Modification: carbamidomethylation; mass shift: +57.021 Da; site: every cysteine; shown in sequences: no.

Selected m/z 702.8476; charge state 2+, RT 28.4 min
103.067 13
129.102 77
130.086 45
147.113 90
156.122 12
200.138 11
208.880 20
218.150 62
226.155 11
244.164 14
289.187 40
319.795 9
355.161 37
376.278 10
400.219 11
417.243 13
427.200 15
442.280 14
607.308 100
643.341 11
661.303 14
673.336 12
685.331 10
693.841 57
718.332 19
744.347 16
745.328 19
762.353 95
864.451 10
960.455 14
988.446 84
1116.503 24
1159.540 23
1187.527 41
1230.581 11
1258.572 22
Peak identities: y1 (147.113); y2 (218.150); y3 (289.187); y4 (417.243); y6 (643.341); b3 (427.200); b5 (661.303); b6 (762.353); b8 (988.446); b9 (1116.503); b10 (1187.527); b11 (1258.572); y1-H2O (129.102); y1-NH3 (130.086); y2-H2O (200.138); y4-NH3 (400.219); b6-H2O (744.347); b6-NH3 (745.328); a8 (960.455); a10 (1159.540); a11 (1230.581); p-H2O++ (693.841); internal PEQ (355.161)
Shortlist: {"[Acetyl]-NNRFSTPEQAAK": "probable, 85%"}
Modified residues: acetylation on the N-terminus
Formula: C59H93N19O21
Theoretical neutral mass: 1403.6793 Da
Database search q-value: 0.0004
Source protein: Heterogeneous nuclear ribonucleoprotein L (HNRNPL, P14866)
Position in protein: 482-493
Organism: Homo sapiens
Precursor neutral mass: 1403.681 Da
Residues whose order the peaks leave open: N1-R3, F4-S5, P7-E8

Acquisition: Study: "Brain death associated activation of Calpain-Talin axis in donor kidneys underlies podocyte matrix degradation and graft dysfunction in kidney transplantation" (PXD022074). The sample analysed here came from Homo sapiens. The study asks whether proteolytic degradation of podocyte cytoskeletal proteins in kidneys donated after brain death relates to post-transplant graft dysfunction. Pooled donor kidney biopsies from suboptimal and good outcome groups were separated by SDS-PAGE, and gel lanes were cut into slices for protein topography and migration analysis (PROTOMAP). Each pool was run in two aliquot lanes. Sample details: run type: fraction series; material: kidney cortex biopsy, pooled; fraction: gel slice 12. The protease here was trypsin. Measured on Q Exactive HF.